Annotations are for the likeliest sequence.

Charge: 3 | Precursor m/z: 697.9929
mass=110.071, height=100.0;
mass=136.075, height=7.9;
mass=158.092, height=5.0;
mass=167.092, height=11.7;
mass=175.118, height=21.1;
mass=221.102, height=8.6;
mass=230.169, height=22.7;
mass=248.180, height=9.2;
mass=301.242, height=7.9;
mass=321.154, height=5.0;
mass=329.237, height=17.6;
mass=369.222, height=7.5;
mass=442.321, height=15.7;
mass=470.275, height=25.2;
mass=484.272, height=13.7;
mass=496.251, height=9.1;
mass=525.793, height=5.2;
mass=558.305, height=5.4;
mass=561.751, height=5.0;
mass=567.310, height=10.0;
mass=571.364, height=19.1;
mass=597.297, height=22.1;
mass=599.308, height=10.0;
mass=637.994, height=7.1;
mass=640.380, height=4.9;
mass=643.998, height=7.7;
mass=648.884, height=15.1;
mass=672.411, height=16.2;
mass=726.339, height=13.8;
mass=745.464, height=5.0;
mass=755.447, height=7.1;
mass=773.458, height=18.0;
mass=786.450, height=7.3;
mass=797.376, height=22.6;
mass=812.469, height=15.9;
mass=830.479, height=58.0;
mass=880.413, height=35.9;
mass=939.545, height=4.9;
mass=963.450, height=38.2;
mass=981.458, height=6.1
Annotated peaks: {"y1": 175.118, "y4": 496.251, "y5": 597.297, "y6": 726.339, "y7": 797.376, "b1": 329.237, "b2": 442.321, "b3": 571.364, "b4": 672.411, "b5": 773.458, "b6": 830.479, "b7++": 484.272, "y1-NH3": 158.092, "y2-NH3": 321.154, "y8-H3PO4": 880.413, "b5-H2O": 755.447, "b6-H2O": 812.469, "b9-H3PO4++": 599.308, "a1": 301.242, "a5": 745.464, "imm(H)": 110.071, "imm(Y)": 136.075, "cleaved tag": 230.169}
Possible peptides:
1. [TMT6plex]-VIETTGHM[Oxidation]T[Phospho]AETGTYR - 99%
Molecular formula: C82[13C]4H140N22[15N]O33PS
Error: +1.0 ppm
Backbone bonds with an ion: 12 of 15
Taxon: Chlamydomonas reinhardtii
Precursor neutral mass: 2090.957 Da
Residues the ladder does not order: M8-T9, G13-Y15

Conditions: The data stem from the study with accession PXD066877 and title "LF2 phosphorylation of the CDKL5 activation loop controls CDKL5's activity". Sample source (organism): Chlamydomonas reinhardtii. enzyme=trypsin. Tandem mass spectra were obtained by HCD.